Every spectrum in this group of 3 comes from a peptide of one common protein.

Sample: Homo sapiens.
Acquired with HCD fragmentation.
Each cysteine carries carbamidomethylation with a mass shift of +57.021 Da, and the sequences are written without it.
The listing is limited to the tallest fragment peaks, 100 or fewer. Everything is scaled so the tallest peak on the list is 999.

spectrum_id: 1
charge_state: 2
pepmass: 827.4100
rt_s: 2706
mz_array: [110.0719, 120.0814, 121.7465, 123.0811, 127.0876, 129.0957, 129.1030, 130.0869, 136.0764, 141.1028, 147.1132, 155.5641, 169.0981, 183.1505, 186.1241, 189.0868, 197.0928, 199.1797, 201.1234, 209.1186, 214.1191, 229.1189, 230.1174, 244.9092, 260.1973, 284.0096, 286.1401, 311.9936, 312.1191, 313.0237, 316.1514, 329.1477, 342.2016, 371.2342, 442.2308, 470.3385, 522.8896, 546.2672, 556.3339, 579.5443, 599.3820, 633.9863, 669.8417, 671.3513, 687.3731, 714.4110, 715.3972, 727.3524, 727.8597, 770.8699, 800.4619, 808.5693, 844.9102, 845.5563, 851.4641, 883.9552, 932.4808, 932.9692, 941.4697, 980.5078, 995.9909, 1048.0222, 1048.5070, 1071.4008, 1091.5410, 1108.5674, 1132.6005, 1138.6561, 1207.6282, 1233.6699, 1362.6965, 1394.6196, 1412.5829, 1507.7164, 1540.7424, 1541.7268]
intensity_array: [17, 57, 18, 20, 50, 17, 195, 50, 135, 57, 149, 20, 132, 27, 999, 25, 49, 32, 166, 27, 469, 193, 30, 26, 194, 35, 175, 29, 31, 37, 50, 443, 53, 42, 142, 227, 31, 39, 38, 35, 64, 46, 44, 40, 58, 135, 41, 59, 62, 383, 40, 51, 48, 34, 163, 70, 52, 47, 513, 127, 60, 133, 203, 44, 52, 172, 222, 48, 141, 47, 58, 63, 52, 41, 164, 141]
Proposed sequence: LSDMVQEHDEPILK
Confidence in the match: 0.99
Fragment assignments: 147.1132 = y1 | 260.1973 = y2 | 470.3385 = y4 | 599.3820 = y5 | 714.4110 = y6 | 851.4641 = y7 | 980.5078 = y8 | 1108.5674 = y9 | 1207.6282 = y10 | 669.8417 = y11^2 | 727.3524 = y12^2 | 1540.7424 = y13 | 770.8699 = y13^2 | 201.1234 = b2 | 316.1514 = b3 | 546.2672 = b5 | 1394.6196 = b12 | 1507.7164 = b13 | 129.1030 = y1-H2O | 130.0869 = y1-NH3 | 1091.5410 = y9-NH3 | 110.0719 = immonium H | 727.8597 = y12^2+i

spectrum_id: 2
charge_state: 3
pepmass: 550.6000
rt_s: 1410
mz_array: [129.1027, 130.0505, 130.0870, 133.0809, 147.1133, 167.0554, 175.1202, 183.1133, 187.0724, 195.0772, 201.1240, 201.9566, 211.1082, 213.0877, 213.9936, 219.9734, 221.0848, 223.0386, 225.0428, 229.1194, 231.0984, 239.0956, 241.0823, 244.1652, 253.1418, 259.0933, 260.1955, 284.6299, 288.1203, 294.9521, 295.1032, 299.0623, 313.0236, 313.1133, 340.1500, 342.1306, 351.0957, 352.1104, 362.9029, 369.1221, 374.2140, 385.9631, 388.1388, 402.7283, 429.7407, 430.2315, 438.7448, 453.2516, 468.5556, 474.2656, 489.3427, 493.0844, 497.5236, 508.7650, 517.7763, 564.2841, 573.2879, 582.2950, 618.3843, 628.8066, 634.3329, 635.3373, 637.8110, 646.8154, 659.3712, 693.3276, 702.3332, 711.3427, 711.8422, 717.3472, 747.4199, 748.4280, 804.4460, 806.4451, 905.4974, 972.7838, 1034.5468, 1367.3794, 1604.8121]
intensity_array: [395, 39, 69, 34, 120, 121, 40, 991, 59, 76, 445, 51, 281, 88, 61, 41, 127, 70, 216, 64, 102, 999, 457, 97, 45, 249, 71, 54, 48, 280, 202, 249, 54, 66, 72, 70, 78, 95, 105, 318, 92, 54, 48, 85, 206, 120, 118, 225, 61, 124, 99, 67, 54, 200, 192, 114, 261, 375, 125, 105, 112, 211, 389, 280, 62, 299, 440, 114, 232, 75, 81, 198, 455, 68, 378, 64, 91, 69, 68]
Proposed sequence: EVEEEETGEETKLK
Confidence in the match: 0.99
Fragment assignments: 147.1133 = y1 | 260.1955 = y2 | 489.3427 = y4 | 618.3843 = y5 | 747.4199 = y6 | 374.2140 = y6^2 | 804.4460 = y7 | 402.7283 = y7^2 | 905.4974 = y8 | 453.2516 = y8^2 | 1034.5468 = y9 | 517.7763 = y9^2 | 582.2950 = y10^2 | 646.8154 = y11^2 | 711.3427 = y12^2 | 229.1194 = b2 | 129.1027 = y1-H2O | 130.0870 = y1-NH3 | 508.7650 = y9-H2O^2 | 573.2879 = y10-H2O^2 | 637.8110 = y11-H2O^2 | 702.3332 = y12-H2O^2 | 211.1082 = b2-H2O | 340.1500 = b3-H2O | 201.1240 = a2 | 288.1203 = ETG internal | 388.1388 = EEE internal

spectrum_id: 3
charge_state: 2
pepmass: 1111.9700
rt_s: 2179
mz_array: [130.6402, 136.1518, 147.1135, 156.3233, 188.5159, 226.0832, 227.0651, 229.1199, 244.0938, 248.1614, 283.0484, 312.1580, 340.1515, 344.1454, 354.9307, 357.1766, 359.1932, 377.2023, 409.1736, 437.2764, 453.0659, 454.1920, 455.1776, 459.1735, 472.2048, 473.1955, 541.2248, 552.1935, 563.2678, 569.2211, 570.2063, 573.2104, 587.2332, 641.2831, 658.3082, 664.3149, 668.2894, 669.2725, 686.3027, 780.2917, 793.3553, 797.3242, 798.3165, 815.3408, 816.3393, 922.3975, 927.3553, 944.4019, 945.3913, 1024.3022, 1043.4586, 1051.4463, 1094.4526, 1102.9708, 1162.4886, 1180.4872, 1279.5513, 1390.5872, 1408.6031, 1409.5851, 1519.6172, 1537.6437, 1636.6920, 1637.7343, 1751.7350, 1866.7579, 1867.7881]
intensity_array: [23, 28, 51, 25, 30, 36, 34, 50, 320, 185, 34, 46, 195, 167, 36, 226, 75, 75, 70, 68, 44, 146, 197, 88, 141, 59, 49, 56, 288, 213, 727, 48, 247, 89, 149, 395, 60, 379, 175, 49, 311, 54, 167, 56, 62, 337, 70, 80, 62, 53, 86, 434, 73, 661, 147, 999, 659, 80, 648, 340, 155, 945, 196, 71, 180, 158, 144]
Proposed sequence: QDLDDVEEVEEEETGEETK
Confidence in the match: 0.99
Fragment assignments: 147.1135 = y1 | 248.1614 = y2 | 377.2023 = y3 | 563.2678 = y5 | 664.3149 = y6 | 793.3553 = y7 | 922.3975 = y8 | 1051.4463 = y9 | 1180.4872 = y10 | 1279.5513 = y11 | 1408.6031 = y12 | 1537.6437 = y13 | 1636.6920 = y14 | 1751.7350 = y15 | 1866.7579 = y16 | 244.0938 = b2 | 357.1766 = b3 | 472.2048 = b4 | 587.2332 = b5 | 686.3027 = b6 | 815.3408 = b7 | 944.4019 = b8 | 1043.4586 = b9 | 359.1932 = y3-H2O | 1162.4886 = y10-H2O | 1390.5872 = y12-H2O | 1519.6172 = y13-H2O | 226.0832 = b2-H2O | 227.0651 = b2-NH3 | 340.1515 = b3-NH3 | 454.1920 = b4-H2O | 455.1776 = b4-NH3 | 569.2211 = b5-H2O | 570.2063 = b5-NH3 | 668.2894 = b6-H2O | 669.2725 = b6-NH3 | 797.3242 = b7-H2O | 798.3165 = b7-NH3 | 927.3553 = b8-NH3 | 658.3082 = a6 | 1102.9708 = prec-H2O^2 | 229.1199 = DL internal | 344.1454 = DLD internal | 459.1735 = DLDD internal

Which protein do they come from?
Nucleosome assembly protein 1-like 1 (NAP1L1, P55209).

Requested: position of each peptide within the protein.
QDLDDVEEVEEEETGEETK (14-32), EVEEEETGEETKLK (21-34), LSDMVQEHDEPILK (181-194).

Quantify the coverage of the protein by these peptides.
The peptides cover 35 of the 391 residues, i.e. 9%.